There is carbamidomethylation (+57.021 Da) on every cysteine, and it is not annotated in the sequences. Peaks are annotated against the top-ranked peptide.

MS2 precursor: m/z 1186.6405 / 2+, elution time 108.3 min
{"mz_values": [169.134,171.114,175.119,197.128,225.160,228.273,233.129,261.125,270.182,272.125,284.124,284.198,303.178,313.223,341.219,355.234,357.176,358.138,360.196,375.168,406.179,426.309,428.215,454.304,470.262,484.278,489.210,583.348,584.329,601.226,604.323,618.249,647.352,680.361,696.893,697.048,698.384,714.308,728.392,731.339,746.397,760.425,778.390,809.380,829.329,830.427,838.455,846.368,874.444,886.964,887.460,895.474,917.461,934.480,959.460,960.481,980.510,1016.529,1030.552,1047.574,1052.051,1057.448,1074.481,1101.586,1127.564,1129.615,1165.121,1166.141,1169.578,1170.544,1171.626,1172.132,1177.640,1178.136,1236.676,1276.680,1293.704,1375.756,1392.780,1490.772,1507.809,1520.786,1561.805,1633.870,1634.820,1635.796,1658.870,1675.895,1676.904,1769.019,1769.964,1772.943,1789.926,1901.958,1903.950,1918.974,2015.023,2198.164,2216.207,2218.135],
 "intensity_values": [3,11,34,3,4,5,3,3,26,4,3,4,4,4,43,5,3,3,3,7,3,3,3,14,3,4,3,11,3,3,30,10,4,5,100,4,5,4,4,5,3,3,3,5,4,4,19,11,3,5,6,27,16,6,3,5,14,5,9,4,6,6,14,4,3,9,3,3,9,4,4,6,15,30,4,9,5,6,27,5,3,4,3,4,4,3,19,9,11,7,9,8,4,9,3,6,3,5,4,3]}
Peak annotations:
y1 +R: 175.119
y2 +Q: 303.178
y3 +G: 360.196
y5 +PF: 604.323
y6 +R: 760.425
y8 +SS: 934.480
y9 +I: 1047.574
y11 +FV: 1293.704
y11^2+: 647.352
y12 +V: 1392.780
y12^2+: 696.893
y13 +D: 1507.809
y15 +PA: 1675.895
y15^2+: 838.455
y16 +N: 1789.926
y16^2+: 895.474
y17 +E: 1918.974
y18^2+ +I: 1016.529
y19^2+ +A: 1052.051
y20^2+ +V: 1101.586
b2 +AV: 171.114
b3 +V: 270.182
b4 +A: 341.219
b5 +I: 454.304
b6 +E: 583.348
b10: 980.510
b21: 2198.164
y7-17: 830.427
y8-17: 917.461
y9-17: 1030.552
y10-17: 1129.615
y11-17: 1276.680
y12-17: 1375.756
y13-17: 1490.772
y14-17: 1561.805
y15-17: 1658.870
y16-17^2+: 886.964
y17-17: 1901.958
y18-17: 2015.023
b7-17: 680.361
a4: 313.223
a5: 426.309
precursor-18^2+: 1177.640
precursor-17^2+: 1178.136
int(PAD): 284.124
int(VAI): 284.198
int(IEN): 357.176
int(AIEN): 428.215
y16-17^2+ 13C: 887.460
y15 13C: 1676.904
Matches:
1. AVVAIENPADVFVISSRPFGQR (very high)
Elemental formula: C107H170N30O31
Error: +0.7 ppm
Cleavages seen: 16 of 21
Measured neutral mass: 2371.266 Da
Order not shown by the fragments: A1-V2, P8-A9, F12-V13, P18-F19

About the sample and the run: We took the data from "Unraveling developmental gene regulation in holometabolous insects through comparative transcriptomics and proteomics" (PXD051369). Material from Bombyx mori was analysed. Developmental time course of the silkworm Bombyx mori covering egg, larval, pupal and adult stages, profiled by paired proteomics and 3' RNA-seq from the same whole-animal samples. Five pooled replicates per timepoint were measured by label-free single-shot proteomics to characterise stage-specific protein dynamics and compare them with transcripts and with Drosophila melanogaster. Sample details: material: whole animal; time: egg, freshly laid (white); stage: egg. Proteins were digested with trypsin. The fragmentation method was HCD, and the measurements were made on Orbitrap Exploris 480.